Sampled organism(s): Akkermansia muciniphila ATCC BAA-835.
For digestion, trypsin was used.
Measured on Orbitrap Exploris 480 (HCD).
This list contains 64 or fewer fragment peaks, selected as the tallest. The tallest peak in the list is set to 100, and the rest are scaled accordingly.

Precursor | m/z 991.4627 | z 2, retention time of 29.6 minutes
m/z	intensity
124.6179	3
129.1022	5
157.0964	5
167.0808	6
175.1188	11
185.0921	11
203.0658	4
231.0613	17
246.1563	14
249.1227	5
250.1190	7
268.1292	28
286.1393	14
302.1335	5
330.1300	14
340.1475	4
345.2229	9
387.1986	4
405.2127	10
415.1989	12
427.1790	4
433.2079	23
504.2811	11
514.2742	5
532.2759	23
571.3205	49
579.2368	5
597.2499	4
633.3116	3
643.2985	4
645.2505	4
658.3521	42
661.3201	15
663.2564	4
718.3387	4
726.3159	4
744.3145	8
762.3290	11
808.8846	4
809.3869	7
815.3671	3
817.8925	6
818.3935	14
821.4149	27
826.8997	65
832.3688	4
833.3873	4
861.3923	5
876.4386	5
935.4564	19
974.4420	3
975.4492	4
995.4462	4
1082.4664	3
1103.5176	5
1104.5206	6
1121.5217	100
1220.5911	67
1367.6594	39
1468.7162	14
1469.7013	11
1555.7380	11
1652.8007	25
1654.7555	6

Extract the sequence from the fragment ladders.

Precursor neutral mass is 1980.911 Da (m/z 991.4627, charge state 2+).

y ions read from the C-terminal end; the starting point is water plus a proton (19.018):
y1 175.1188: +156.1010 = R
y2 246.1563: +71.0375 = A
y3 345.2229: +99.0666 = V
y5 571.3205: +226.0976 = a mass that would fit E + P
y6 658.3521: +87.0316 = S
y7 821.4149: +163.0628 = Y
y8 935.4564: +114.0415 = N
y ion 1121.5217: +186.0653 = a mass that would fit W, or A + D, or E + G
y ion 1220.5911: +99.0694 = V
y ion 1367.6594: +147.0683 = F
y ion 1468.7162: +101.0568 = T
y ion 1555.7380: +87.0218 = S
y ion 1652.8007: +97.0627 = P
Final y -> MH+: 329.12 = a gap that this step does not resolve

b ions, from the N-terminus, starting at a proton (1.007):
b2 231.0613: +230.0540 = possibly D + D
b3 330.1300: +99.0687 = V
b4 427.1790: +97.0490 = P
b ion 762.3290: +335.1500 = a gap that this step does not resolve
b ion 861.3923: +99.0633 = V

These singly charged ions give only part of the sequence: [230.0540]VPSTFV[186.0653]NYS[226.0976]VAR.

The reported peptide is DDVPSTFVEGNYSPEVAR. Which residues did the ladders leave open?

230.0540: DD, 230.054 by calculation
186.0653: EG, 186.064 by calculation
226.0976: PE, 226.095 by calculation
Its calculated mass is 1980.907 Da, and the precursor gives 1980.911.

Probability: 0.99
Ions assigned:
- 1121.5217: y_10
- 1220.5911: y_11
- 826.8997: y_15^2
- 571.3205: y_5
- 658.3521: y_6
- 1367.6594: y_12
- 268.1292: internal PST-H2O
- 821.4149: y_7
- 1652.8007: y_15
- 532.2759: internal PSTFV
- 433.2079: internal PSTF
- 935.4564: y_8
- 231.0613: b_2
- 661.3201: internal PSTFVE
- 246.1563: y_2
- 818.3935: y_15-NH3^2
- 1468.7162: y_13
- 286.1393: internal PST
- 330.1300: b_3
- 1555.7380: y_14
- 762.3290: b_7
- 185.0921: internal PS
- 175.1188: y_1
- 345.2229: y_3
- 744.3145: b_7-H2O
- 817.8925: y_15-H2O^2
- 1104.5206: y_10-H2O iso1
- 167.0808: internal PS-H2O
- 861.3923: b_8
- 876.4386: y_16^2
- 249.1227: internal TF
- 302.1335: a_3
- 1103.5176: y_10-H2O
- 157.0964: internal PS-CO
- 597.2499: b_6-H2O
- 427.1790: b_4
- 975.4492: y_9-NH3
- 203.0658: a_2